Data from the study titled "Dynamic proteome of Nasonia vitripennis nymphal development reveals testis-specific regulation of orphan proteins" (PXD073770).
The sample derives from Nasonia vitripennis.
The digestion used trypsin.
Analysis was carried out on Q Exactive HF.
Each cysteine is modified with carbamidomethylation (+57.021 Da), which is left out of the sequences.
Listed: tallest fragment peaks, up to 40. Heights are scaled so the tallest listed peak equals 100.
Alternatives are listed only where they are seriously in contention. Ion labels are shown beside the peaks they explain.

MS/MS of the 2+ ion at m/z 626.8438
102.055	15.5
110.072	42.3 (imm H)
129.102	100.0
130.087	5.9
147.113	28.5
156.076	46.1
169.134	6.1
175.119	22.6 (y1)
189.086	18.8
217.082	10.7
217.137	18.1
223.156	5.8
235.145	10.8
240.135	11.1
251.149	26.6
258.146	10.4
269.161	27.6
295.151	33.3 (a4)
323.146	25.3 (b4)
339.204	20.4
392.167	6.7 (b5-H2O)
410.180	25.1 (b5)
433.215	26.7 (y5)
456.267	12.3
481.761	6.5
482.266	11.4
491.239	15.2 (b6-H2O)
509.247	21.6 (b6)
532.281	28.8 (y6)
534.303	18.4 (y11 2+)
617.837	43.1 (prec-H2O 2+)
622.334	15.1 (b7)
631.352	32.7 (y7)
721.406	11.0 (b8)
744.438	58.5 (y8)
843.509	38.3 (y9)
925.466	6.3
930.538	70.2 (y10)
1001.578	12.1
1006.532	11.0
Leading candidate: AGGHSVLVVGSGGR (prob. 99%)
Chemical formula: C52H89N19O17 | Cleavages seen: 8 of 13 | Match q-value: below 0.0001 | Protein: Trifunctional purine biosynthetic protein adenosine-3 (A0A7M7G3M4) | Species: Nasonia vitripennis